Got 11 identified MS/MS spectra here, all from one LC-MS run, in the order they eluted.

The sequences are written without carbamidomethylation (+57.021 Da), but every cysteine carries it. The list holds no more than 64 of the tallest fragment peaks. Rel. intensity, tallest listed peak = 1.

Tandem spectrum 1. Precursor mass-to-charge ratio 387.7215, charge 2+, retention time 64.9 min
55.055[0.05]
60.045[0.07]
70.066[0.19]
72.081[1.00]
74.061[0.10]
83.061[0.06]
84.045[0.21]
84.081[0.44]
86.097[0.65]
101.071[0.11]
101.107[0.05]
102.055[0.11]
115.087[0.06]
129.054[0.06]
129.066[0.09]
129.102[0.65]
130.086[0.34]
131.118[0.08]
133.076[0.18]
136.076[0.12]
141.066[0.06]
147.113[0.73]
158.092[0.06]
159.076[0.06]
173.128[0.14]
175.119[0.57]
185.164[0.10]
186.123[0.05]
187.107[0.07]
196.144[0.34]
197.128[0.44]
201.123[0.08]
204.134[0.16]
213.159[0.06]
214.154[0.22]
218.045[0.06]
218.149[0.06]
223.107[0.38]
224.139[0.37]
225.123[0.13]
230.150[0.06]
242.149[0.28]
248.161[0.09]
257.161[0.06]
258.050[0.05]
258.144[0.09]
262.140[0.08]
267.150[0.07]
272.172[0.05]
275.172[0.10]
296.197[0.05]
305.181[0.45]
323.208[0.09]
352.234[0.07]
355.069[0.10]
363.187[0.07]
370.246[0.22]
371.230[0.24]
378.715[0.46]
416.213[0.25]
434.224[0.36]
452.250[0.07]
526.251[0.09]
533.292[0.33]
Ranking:
1. QLVEGTK, probability 99%
Share of listed intensity explained: 64%
Matched peaks: 72.081: imm(V), 74.061: imm(T), 84.045: imm(E-H2O), 84.081: imm(K-NH3), 86.097: imm(L/I), 101.071: a1, 101.107: imm(K), 102.055: imm(E), 129.102: y1-H2O, 130.086: y1-NH3, 141.066: internal GT-H2O, 147.113: y1, 159.076: internal GT, 185.164: internal LV-CO, 213.159: internal LV, 214.154: a2, 224.139: b2-H2O, 225.123: b2-NH3, 230.150: y2-H2O, 242.149: b2, 248.161: y2, 258.144: y5-H2O++, 267.150: y5++, 305.181: y3, 323.208: b3-H2O, 378.715: precursor-H2O++, 416.213: y4-H2O, 434.224: y4, 452.250: b4-H2O, 533.292: y5

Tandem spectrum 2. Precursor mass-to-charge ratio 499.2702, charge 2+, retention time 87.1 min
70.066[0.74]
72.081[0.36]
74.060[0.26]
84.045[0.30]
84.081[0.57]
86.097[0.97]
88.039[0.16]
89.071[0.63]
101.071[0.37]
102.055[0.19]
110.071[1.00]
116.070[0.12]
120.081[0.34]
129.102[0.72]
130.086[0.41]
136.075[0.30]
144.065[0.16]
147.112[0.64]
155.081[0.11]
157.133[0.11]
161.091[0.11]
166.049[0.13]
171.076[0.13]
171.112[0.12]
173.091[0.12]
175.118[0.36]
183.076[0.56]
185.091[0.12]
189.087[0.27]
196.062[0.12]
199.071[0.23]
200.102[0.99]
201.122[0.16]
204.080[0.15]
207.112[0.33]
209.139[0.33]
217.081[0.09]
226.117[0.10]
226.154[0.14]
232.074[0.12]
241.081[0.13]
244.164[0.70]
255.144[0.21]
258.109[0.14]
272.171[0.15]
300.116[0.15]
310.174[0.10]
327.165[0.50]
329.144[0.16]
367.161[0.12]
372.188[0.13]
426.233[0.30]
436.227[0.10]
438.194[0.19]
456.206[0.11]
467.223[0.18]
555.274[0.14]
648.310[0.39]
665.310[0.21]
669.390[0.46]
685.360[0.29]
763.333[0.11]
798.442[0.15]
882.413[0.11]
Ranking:
1. AQEPSAAVPK, probability 90%
Share of listed intensity explained: 44%
Matched peaks: 70.066: imm(P), 72.081: imm(V), 84.045: imm(E-H2O), 84.081: imm(K-NH3), 101.071: imm(Q), 102.055: imm(E), 129.102: y1-H2O, 130.086: y1-NH3, 147.112: y1, 183.076: b2-NH3, 200.102: b2, 226.154: y2-H2O, 244.164: y2, 327.165: internal PSAA, 329.144: b3, 426.233: internal PSAAV, 669.390: y7

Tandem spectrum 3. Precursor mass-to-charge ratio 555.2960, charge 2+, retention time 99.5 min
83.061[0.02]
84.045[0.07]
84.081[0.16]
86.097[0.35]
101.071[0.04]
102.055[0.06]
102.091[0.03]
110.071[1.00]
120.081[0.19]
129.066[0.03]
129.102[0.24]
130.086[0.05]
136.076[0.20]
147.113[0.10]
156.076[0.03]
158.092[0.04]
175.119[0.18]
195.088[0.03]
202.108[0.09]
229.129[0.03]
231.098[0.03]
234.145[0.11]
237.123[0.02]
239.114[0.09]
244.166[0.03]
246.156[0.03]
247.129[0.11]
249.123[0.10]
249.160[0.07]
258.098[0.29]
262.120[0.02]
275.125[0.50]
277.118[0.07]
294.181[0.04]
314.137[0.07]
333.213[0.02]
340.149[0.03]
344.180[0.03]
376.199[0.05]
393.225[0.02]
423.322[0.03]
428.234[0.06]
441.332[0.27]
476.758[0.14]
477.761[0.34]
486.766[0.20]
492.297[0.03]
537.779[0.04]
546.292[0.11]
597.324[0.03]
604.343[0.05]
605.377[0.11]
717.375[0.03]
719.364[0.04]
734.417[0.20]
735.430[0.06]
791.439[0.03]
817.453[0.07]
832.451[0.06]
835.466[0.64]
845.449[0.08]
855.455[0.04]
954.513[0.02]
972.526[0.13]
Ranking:
1. HHTEIVFAR, probability 99%
Share of listed intensity explained: 62%
Matched peaks: 84.045: imm(E-H2O), 86.097: imm(L/I), 102.055: imm(E), 110.071: imm(H), 120.081: imm(F), 158.092: y1-NH3, 175.119: y1, 229.129: y2-NH3, 231.098: internal TE, 239.114: internal HT, 246.156: y2, 247.129: a2, 275.125: b2, 344.180: internal TEI, 376.199: y3-NH3, 393.225: y3, 477.761: y8-H2O++, 486.766: y8++, 492.297: y4, 546.292: precursor-H2O++, 605.377: y5, 734.417: y6, 817.453: y7-H2O, 835.466: y7, 954.513: y8-H2O, 972.526: y8

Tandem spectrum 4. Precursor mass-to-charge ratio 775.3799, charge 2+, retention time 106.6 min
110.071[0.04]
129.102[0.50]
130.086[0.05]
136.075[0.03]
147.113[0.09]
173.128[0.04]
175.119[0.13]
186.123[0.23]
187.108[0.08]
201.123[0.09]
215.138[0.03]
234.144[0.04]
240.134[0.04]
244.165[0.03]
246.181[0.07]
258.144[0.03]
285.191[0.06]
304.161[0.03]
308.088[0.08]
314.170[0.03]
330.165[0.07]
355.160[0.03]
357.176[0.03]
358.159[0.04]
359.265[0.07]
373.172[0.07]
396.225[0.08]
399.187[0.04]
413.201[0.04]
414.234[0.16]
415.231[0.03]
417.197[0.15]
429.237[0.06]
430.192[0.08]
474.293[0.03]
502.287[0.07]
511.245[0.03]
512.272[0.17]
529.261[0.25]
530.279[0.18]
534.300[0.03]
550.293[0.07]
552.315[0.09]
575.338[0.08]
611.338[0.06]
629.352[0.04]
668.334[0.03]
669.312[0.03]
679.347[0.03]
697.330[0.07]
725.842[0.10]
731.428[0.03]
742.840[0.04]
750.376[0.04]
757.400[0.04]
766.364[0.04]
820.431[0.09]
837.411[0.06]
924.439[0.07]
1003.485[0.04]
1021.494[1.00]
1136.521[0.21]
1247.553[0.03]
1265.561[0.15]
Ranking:
1. VGKEDPSSAEFVER, probability 99%
Share of listed intensity explained: 63%
Matched peaks: 129.102: a2, 175.119: y1, 186.123: internal GK, 240.134: internal KE-H2O, 258.144: internal KE, 285.191: b3, 304.161: y2, 355.160: internal KED-H2O, 357.176: b7++, 373.172: internal KED, 396.225: b4-H2O, 414.234: b4, 430.192: internal GKED, 511.245: y9++, 529.261: b5, 550.293: y4, 679.347: y5, 697.330: y12++, 725.842: y13++, 750.376: y6, 766.364: precursor-H2O++, 837.411: y7, 924.439: y8, 1003.485: y9-H2O, 1021.494: y9, 1136.521: y10, 1247.553: y11-H2O, 1265.561: y11

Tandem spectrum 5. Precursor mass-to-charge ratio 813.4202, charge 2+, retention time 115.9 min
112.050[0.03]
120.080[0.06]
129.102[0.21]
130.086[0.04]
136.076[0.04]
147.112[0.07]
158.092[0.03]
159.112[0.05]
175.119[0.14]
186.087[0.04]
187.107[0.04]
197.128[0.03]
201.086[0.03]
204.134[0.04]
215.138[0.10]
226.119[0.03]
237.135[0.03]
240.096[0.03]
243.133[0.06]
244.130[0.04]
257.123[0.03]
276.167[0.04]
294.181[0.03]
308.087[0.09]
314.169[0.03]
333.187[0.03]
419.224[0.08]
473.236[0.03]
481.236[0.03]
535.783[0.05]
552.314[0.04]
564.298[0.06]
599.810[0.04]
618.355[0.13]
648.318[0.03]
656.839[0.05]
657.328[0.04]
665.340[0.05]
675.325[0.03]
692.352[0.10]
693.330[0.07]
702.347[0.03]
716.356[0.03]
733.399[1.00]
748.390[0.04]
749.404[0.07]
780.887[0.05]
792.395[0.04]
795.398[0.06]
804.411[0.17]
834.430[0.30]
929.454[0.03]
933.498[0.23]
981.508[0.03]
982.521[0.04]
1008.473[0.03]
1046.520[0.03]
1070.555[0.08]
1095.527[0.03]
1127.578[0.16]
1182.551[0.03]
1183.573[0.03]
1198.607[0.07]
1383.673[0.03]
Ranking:
1. ELANAGHVTDATLSAR, probability 99%
Share of listed intensity explained: 46%
Matched peaks: 158.092: y1-NH3, 175.119: y1, 186.087: internal AN, 215.138: a2, 237.135: internal HV, 243.133: b2, 257.123: internal ANA, 314.169: b3, 333.187: y3, 481.236: b5-H2O, 535.783: y10++, 564.298: y11++, 599.810: y12++, 618.355: y6, 648.318: y13-NH3++, 656.839: y13++, 675.325: b7-H2O, 692.352: y14++, 693.330: b7, 716.356: y7-NH3, 792.395: b8, 804.411: precursor-H2O++, 834.430: y8, 933.498: y9, 1008.473: b10, 1070.555: y10, 1127.578: y11, 1198.607: y12

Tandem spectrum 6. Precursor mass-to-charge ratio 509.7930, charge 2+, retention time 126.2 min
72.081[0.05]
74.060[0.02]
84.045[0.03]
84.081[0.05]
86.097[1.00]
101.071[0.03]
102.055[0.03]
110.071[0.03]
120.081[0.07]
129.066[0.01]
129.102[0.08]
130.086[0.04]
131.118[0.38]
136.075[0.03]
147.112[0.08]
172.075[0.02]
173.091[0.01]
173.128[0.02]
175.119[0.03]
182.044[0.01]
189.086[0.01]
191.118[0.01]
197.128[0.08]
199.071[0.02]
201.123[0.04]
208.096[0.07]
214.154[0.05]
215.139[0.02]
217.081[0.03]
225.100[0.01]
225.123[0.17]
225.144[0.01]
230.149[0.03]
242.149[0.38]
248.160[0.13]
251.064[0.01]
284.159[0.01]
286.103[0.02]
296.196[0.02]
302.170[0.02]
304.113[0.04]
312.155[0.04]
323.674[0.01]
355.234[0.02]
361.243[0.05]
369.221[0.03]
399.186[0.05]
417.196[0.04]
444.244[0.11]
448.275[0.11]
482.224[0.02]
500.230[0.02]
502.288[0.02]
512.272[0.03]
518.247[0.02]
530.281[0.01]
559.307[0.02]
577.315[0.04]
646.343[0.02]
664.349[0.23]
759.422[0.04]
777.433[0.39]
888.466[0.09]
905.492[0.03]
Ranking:
1. LQLSESLTK, probability 99%
Share of listed intensity explained: 78%
Matched peaks: 74.060: imm(T), 84.045: imm(E-H2O), 84.081: imm(K-NH3), 86.097: imm(L/I), 101.071: imm(Q), 102.055: imm(E), 129.102: y1-H2O, 130.086: y1-NH3, 147.112: y1, 173.128: internal LS-CO, 189.086: internal SE-CO, 197.128: internal LT-H2O, 199.071: internal SE-H2O, 201.123: internal LS, 214.154: a2, 215.139: internal LT, 217.081: internal SE, 225.123: b2-NH3, 230.149: y2-H2O, 242.149: b2, 248.160: y2, 284.159: internal SLT-H2O, 286.103: internal SES-H2O, 302.170: internal SLT, 304.113: internal SES, 323.674: y6-H2O++, 355.234: b3, 361.243: y3, 417.196: internal LSES, 444.244: y8-H2O++, 448.275: y4, 559.307: y5-H2O, 577.315: y5, 646.343: y6-H2O, 664.349: y6, 759.422: y7-H2O, 777.433: y7, 888.466: y8-NH3, 905.492: y8

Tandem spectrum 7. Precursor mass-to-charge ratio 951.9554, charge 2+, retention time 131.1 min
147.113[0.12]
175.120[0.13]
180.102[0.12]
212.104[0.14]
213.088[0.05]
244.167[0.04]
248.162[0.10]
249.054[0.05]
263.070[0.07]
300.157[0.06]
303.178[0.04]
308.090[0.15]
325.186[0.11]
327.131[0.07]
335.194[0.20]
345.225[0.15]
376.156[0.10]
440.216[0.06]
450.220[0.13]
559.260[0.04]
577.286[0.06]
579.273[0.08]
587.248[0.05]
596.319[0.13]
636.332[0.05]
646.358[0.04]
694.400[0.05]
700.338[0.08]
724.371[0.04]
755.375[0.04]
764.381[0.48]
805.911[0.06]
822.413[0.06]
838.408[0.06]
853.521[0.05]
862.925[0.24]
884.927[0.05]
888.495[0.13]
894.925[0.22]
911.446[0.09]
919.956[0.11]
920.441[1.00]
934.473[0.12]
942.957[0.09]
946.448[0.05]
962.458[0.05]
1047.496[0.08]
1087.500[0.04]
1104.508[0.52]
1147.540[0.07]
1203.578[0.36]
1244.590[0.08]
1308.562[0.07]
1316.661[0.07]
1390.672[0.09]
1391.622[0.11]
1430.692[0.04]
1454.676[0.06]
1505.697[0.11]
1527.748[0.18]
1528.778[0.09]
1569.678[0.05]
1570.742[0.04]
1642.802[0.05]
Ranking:
1. LVAEVEDGQSNDLTEQR, probability 90%
Share of listed intensity explained: 8%
Matched peaks: 175.120: y1, 303.178: y2, 646.358: y5, 942.957: precursor-H2O++, 962.458: y8, 1147.540: y10, 1391.622: y12, 1454.676: b14-NH3
Likely interfering peptide: DNPLRPEEM[Oxidation]NLEDSTK (2+, m/z 952.44): 147.113: y1, 248.162: y2, 327.131: b3, 335.194: y3, 440.216: b4, 450.220: y4, 596.319: b5, 822.413: b7, 1308.562: y11

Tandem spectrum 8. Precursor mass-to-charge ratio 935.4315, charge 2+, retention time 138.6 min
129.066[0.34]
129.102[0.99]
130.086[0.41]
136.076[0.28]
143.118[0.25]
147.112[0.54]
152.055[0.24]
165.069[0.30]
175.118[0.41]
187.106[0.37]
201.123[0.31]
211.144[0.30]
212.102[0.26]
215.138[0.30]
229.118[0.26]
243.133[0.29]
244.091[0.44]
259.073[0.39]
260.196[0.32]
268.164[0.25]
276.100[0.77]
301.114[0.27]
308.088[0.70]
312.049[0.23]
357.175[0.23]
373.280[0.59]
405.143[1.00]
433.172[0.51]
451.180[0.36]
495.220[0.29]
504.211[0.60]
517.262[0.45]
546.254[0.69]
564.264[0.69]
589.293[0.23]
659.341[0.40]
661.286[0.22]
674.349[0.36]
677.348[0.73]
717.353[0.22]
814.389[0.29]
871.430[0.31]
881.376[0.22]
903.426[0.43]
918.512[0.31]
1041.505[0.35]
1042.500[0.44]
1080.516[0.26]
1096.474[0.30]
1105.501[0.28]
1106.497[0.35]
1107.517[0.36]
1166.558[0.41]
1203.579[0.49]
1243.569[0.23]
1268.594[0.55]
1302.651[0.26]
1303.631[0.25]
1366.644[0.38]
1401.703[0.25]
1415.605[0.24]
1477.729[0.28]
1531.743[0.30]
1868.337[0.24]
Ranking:
1. M[Oxidation]QEVVSTLQIDDGSGM[Oxidation]K, probability 90%
Share of listed intensity explained: 28%
Matched peaks: 129.102: y1-H2O, 130.086: y1-NH3, 147.112: y1, 212.102: b2-CH4SO, 259.073: b2-NH3, 276.100: b2, 405.143: b3, 495.220: y5, 504.211: b4, 903.426: precursor-CH4SO++, 1203.579: y12-CH4SO, 1302.651: y13-CH4SO, 1366.644: y13

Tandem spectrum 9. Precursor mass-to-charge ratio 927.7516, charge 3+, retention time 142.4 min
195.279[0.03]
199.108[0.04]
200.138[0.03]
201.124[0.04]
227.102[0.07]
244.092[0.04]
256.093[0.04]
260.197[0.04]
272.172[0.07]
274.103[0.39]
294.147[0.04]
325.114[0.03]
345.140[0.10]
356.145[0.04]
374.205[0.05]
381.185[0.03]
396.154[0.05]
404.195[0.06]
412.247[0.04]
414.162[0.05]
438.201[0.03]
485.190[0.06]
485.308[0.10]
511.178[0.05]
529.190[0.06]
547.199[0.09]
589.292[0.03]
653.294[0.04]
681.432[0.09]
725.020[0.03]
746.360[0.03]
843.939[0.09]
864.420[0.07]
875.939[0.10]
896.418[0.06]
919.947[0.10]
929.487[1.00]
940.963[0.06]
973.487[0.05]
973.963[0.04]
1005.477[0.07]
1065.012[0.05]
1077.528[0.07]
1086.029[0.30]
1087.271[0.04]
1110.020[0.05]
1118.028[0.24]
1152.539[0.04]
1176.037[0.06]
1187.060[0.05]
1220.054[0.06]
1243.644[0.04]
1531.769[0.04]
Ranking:
1. TGDASDPEEEPVSDRITETVTNGSM[Oxidation]K, probability 90%
Share of listed intensity explained: 40%
Matched peaks: 244.092: internal GDA, 256.093: b3-H2O, 274.103: b3, 294.147: y2, 345.140: b4, 356.145: internal PEE, 374.205: y4-CH4SO, 381.185: y3, 414.162: b5-H2O, 438.201: y4, 485.190: internal PEEE, 529.190: b6-H2O, 547.199: b6, 589.292: y6-CH4SO, 653.294: y6, 843.939: y16-CH4SO++, 875.939: y16++, 1086.029: y20-CH4SO++, 1118.028: y20++

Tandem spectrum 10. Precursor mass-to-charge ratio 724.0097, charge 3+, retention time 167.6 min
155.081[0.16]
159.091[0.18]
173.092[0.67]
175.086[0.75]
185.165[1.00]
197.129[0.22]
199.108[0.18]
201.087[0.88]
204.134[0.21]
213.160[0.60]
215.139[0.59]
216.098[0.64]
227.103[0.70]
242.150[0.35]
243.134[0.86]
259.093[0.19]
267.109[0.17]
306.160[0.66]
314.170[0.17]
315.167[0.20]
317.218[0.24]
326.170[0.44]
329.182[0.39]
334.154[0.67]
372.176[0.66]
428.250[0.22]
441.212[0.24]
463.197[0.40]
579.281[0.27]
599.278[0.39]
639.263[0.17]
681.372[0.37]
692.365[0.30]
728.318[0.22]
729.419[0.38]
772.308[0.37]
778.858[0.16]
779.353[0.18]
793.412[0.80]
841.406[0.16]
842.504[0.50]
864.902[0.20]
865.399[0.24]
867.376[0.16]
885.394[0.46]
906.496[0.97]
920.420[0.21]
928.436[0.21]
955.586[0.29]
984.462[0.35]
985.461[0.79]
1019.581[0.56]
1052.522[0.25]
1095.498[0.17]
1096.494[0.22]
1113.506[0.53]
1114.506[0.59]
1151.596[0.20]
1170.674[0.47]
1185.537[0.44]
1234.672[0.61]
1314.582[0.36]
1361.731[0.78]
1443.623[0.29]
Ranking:
1. AEIQTALEEAEGSLEHEEGK, probability 99%
Share of listed intensity explained: 28%
Matched peaks: 173.092: a2, 201.087: b2, 204.134: y2, 314.170: b3, 315.167: y3-H2O, 372.176: internal LEE, 599.278: y5, 728.318: y6, 778.858: y14++, 779.353: y14++ isotope, 841.406: y7, 864.902: y16++, 865.399: y16++ isotope, 920.420: y17-NH3++, 928.436: y8, 985.461: y9, 1096.494: y10-H2O, 1114.506: y10, 1185.537: y11, 1314.582: y12, 1443.623: y13

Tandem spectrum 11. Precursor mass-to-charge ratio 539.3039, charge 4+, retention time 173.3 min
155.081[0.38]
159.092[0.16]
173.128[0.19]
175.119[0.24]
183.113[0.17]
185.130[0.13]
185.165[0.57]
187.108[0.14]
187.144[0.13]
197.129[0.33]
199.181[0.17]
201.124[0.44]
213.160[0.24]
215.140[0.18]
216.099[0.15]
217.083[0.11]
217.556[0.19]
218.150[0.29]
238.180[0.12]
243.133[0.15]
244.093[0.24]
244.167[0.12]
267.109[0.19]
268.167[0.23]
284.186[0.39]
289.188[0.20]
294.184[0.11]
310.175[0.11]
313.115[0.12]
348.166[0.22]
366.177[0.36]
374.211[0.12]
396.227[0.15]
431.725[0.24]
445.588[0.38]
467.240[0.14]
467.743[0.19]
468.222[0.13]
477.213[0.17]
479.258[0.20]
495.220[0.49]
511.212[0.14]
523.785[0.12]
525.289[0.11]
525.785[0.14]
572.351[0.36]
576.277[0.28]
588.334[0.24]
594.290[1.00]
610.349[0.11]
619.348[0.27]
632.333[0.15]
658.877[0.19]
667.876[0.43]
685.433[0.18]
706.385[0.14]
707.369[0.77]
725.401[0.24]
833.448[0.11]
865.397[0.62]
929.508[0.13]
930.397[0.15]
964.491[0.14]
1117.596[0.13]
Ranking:
1. EVHEVLLPGLQTLHDALAAK, probability 99%
Share of listed intensity explained: 57%
Matched peaks: 155.081: internal PG, 185.130: internal AL, 185.165: internal VL-CO, 187.144: internal TL-CO, 197.129: internal TL-H2O, 201.124: a2, 213.160: internal VL, 215.140: internal TL, 218.150: y2, 267.109: internal HE, 268.167: internal LPG, 289.188: y3, 348.166: b3-H2O, 366.177: b3, 396.227: internal PGLQ, 445.588: y13+++, 477.213: b4-H2O, 495.220: b4, 525.289: y10-H2O++, 525.785: y10-NH3++, 576.277: b5-H2O, 588.334: y6, 594.290: b5, 610.349: y12-H2O++, 619.348: y12++, 667.876: y13++, 707.369: b6, 725.401: y7

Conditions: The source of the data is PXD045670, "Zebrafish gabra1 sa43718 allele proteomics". The origin of the sample is Danio rerio. Sample conditions: material: whole brain homogenate. Peptides were produced with trypsin as the protease. The mass spectrometer was Q Exactive.